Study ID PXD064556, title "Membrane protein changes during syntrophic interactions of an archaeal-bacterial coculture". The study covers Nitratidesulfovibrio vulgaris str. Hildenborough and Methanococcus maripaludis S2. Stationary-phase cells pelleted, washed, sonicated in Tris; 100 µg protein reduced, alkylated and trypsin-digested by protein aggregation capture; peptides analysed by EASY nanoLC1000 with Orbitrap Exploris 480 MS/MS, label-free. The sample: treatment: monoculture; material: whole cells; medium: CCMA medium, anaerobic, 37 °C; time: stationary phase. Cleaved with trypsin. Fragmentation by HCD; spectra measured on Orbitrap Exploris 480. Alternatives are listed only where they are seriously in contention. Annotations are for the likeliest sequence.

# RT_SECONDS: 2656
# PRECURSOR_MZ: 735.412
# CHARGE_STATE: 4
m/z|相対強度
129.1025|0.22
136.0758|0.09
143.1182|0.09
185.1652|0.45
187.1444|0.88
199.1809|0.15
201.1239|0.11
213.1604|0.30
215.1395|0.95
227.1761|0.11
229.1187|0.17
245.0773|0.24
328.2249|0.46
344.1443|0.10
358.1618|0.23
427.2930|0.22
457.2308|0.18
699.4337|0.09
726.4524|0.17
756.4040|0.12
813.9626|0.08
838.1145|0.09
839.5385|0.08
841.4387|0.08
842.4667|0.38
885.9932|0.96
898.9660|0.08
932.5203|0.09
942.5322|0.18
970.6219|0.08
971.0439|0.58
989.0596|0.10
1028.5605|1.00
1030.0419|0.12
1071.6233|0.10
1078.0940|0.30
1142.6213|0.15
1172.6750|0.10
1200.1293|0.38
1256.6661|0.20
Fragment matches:
699.4337 y13^2
813.9626 y15^2
842.4667 y16^2
885.9932 y17^2
942.5322 y18^2
971.0439 y19^2
1028.5605 y20^2
1078.0940 y21^2
1142.6213 y22^2
1200.1293 y23^2
1256.6661 y24^2
838.1145 y24^3
215.1395 b2
328.2249 b3
427.2930 b4
129.1025 y1-H2O
187.1444 a2
185.1652 int. IV-CO
199.1809 int. LI-CO
201.1239 int. LS
213.1604 int. IV
227.1761 int. LI
229.1187 int. LD
245.0773 int. DE
344.1443 int. DEV
358.1618 int. LDE
457.2308 int. VLDE
Candidate sequences:
* TLIVLDEVDGLSGNDDRGGVAEIIKVLK (confidence 0.90)
Mods: none
Molecular formula: C128H220N34O44
Theoretical neutral mass: 2937.6023 Da
Share of listed intensity explained: 88%
Bond coverage: 13 of 27
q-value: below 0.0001
Protein: Replication factor C large subunit (rfcL, Q6M0E9)
Position in protein: 99-126
Taxon: Methanococcus maripaludis
Stretches of unproven order: T1-L2, N14-D15, D16-K28